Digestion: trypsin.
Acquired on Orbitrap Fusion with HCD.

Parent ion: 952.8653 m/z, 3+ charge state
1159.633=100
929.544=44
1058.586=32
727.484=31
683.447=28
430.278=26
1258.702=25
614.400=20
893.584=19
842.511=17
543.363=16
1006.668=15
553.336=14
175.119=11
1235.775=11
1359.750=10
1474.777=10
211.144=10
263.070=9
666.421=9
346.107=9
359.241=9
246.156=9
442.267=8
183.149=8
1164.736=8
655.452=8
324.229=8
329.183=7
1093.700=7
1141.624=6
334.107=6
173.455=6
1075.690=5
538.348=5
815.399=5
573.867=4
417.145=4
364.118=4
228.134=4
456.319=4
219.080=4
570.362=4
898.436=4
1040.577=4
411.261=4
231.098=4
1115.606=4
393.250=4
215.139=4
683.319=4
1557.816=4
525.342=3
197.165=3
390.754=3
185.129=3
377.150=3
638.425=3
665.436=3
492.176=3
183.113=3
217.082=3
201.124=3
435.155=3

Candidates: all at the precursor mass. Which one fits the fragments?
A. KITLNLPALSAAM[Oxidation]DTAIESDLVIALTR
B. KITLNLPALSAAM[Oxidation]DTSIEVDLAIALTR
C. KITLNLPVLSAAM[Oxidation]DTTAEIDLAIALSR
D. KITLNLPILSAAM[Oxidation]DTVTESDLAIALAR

Which one? D, KITLNLPILSAAM[Oxidation]DTVTESDLAIALAR. In terms of matched b and y ions, the counts are 5 for A, 5 for B, 5 for C and 23 for D.

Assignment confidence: 99%
Assignments: 175.119 [y(1)]; 183.113 [internal-LS-H2O]; 183.149 [internal-LP-CO]; 185.129 [internal-LA]; 201.124 [internal-LS]; 211.144 [internal-LP]; 215.139 [internal-IT]; 217.082 [internal-DT]; 219.080 [internal-AM[Oxidation]]; 228.134 [internal-LN]; 231.098 [internal-TE]; 246.156 [y(2)]; 263.070 [internal-M[Oxidation]D]; 324.229 [internal-LPI]; 329.183 [internal-TLN]; 334.107 [internal-AM[Oxidation]D]; 346.107 [internal-M[Oxidation]DT-H2O]; 359.241 [y(3)]; 364.118 [internal-M[Oxidation]DT]; 377.150 [internal-SAAM[Oxidation]]; 390.754 [b(7) 2+]; 411.261 [internal-PILS]; 430.278 [y(4)]; 435.155 [internal-AM[Oxidation]DT]; 442.267 [internal-ITLN]; 456.319 [b(4)]; 538.348 [b(10)-H2O 2+]; 543.363 [y(5)]; 553.336 [b(5)-NH3]; 570.362 [b(5)]; 573.867 [b(11)-H2O 2+]; 614.400 [y(6)]; 655.452 [a(6)]; 665.436 [b(6)-H2O]; 666.421 [b(6)-NH3]; 683.447 [b(6)]; 727.484 [y(7)]; 842.511 [y(8)]; 893.584 [b(8)]; 929.544 [y(9)]; 1006.668 [b(9)]; 1040.577 [y(10)-H2O]; 1058.586 [y(10)]; 1075.690 [b(10)-H2O]; 1093.700 [b(10)]; 1141.624 [y(11)-H2O]; 1159.633 [y(11)]; 1164.736 [b(11)]; 1235.775 [b(12)]; 1258.702 [y(12)]; 1359.750 [y(13)]; 1474.777 [y(14)]; 1557.816 [y(15)-CH4SO]